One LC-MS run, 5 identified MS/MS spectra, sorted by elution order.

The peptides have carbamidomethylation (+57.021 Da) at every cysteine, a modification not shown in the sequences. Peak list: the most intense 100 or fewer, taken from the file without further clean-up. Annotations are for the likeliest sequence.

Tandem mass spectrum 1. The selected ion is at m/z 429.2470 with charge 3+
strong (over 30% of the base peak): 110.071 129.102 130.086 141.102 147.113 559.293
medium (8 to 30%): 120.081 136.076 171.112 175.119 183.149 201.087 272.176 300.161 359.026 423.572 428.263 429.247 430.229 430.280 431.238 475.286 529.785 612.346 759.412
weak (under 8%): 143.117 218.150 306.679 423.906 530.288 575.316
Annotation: 129.102 [y1-H2O]; 110.071 [immonium H]; 141.102 [b3-H2O²⁺]; 147.113 [y1]; 130.086 [y1-NH3]; 529.785 [y10²⁺]; 429.247 [precursor³⁺]; 475.286 [y5]; 120.081 [immonium F]; 423.572 [precursor-NH3³⁺]; 612.346 [y6]; 171.112 [int(VA)]; 759.412 [y7]; 201.087 [int(AE)]; 143.117 [int(VA-CO)]; 218.150 [y2]; 530.288 [y10²⁺ M+1]; 423.906 [precursor-NH3³⁺ M+1]; 306.679 [y6²⁺]
Best hit: KVAEVFHSVAAK [0.99]
Error: +0.1 ppm | Protein's organism: Pseudomonas putida

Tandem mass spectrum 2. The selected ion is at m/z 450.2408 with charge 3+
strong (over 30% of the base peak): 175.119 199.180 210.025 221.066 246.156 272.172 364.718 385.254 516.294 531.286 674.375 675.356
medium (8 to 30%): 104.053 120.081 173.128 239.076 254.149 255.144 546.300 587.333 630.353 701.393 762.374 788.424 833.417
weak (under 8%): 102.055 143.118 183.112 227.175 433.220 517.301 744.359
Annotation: 516.294 [y4]; 674.375 [y6]; 272.172 [y2]; 385.254 [y3]; 175.119 [y1]; 675.356 [b5]; 120.081 [immonium F]; 104.053 [immonium M]; 546.300 [b4]; 587.333 [y5]; 255.144 [y2-NH3]; 833.417 [b7]; 762.374 [b6]; 102.055 [immonium E]; 433.220 [b3]; 744.359 [b6-H2O]; 517.301 [y4 M+1]
Best hit: FRELESAMLPR [0.99]
Error: +2.7 ppm | Protein's organism: Pseudomonas putida

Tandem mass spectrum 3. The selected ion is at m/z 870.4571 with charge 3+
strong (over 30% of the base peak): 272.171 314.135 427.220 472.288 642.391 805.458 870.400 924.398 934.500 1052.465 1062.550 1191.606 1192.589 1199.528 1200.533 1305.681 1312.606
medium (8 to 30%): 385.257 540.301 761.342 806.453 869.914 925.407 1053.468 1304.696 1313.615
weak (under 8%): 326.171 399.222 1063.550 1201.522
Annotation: 805.458 [y7]; 472.288 [y4]; 272.171 [y2]; 642.391 [y6]; 934.500 [y8]; 1191.606 [y10]; 1192.589 [b12]; 1062.550 [y9]; 1305.681 [b13]; 385.257 [y3]; 1304.696 [y11]; 1063.550 [y9 M+1]
Best hit: VNSQSGKGGITYLLEQEYGISLPR [0.90]
Error: -0.1 ppm | Protein's organism: Pseudomonas putida

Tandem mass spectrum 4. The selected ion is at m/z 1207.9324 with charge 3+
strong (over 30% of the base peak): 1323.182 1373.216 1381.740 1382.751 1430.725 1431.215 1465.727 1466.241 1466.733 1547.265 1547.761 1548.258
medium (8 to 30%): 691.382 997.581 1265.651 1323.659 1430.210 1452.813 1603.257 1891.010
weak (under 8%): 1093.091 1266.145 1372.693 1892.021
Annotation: 1381.740 [y12]; 1465.727 [y27²⁺]; 1323.182 [y24²⁺]; 1382.751 [y12 M+1]; 1547.761 [y28²⁺ M+1]; 1548.258 [y28²⁺ M+2]; 1547.265 [y28²⁺]; 1430.210 [y26²⁺]; 997.581 [y8]; 1891.010 [y17]; 1265.651 [y23²⁺]; 691.382 [y12²⁺]; 1266.145 [y23²⁺ M+1]; 1892.021 [y17 M+1]; 1372.693 [y25²⁺]
Best hit: ALSEQYADVDCSVGVHPLDLAPGETPALEWLLR [0.90]
Error: -1.9 ppm | Protein's organism: Pseudomonas putida

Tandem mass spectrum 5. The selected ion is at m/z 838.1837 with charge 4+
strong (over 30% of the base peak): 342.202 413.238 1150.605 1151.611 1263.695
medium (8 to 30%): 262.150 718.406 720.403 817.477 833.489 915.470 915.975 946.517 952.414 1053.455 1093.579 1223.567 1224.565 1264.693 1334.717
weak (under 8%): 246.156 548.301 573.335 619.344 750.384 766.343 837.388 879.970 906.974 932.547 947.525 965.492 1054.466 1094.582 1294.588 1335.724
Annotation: 1053.455 [y10]; 1223.567 [y12]; 915.975 [b18²⁺ M+1]; 262.150 [y2]; 1224.565 [y12 M+1]; 952.414 [y9]; 915.470 [b18²⁺]; 766.343 [y7]; 879.970 [b17²⁺]; 906.974 [b18-NH3²⁺]; 1054.466 [y10 M+1]; 965.492 [b9-NH3]; 1294.588 [y13]; 750.384 [b15-NH3²⁺]
Best hit: QLGGQLRDNPPPGVSLEAILAGLTDAFNGADSR [0.90]
Error: -0.2 ppm | Protein's organism: Pseudomonas putida

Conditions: Source organism: Pseudomonas putida KT2440. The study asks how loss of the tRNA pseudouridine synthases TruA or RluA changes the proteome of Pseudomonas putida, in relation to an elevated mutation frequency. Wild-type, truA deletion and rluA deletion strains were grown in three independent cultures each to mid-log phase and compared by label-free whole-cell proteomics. Conditions of this sample: strain: PaW85 (KT2440 isogenic); material: whole cells; genotype: truA deletion; medium: M9 glucose + casamino acids; time: mid-log phase. Proteolysis: trypsin. MS instrument: LTQ Orbitrap XL.